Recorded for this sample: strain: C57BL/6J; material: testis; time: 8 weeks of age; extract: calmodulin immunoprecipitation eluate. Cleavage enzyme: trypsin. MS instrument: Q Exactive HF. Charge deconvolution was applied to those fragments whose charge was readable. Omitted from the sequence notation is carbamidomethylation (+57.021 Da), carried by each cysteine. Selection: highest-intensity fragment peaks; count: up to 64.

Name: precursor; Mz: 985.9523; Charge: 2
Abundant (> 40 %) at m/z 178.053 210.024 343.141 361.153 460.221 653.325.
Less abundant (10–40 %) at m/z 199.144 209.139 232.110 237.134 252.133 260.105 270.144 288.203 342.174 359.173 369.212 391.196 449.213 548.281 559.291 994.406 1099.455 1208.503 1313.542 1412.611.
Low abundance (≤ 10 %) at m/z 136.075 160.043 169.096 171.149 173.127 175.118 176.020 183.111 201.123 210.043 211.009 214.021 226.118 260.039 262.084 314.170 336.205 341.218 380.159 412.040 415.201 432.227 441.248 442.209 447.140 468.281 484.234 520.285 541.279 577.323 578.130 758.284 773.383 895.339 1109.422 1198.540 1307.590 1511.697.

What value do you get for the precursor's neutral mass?
A neutral mass of 1969.890 Da follows from (m/z − 1.00728) × 2.

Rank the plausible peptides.
VTCVVVDVSEDDPDVHVS (prob. 99%)

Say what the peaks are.
173.127 = a2; 183.111 = b2-H2O; 201.123 = b2; 314.170 = internal-VVD; 336.205 = internal-VHV; 342.174 = y3; 343.141 = b3-H2O; 359.173 = internal-CVV; 361.153 = b3; 432.227 = a4; 441.248 = y4; 442.209 = b4-H2O; 449.213 = internal-PDVH; 460.221 = b4; 541.279 = b5-H2O; 548.281 = internal-PDVHV; 559.291 = b5; 653.325 = y6; 773.383 = b7; 994.406 = y9-H2O; 1099.455 = y10; 1198.540 = y11; 1313.542 = y12; 1412.611 = y13; 1511.697 = y14

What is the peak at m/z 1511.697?
m/z 1511.697 is due to y14, that is, the last 14 residues (VVDVSEDDPDVHVS), charge 1+.

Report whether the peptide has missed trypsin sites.
No.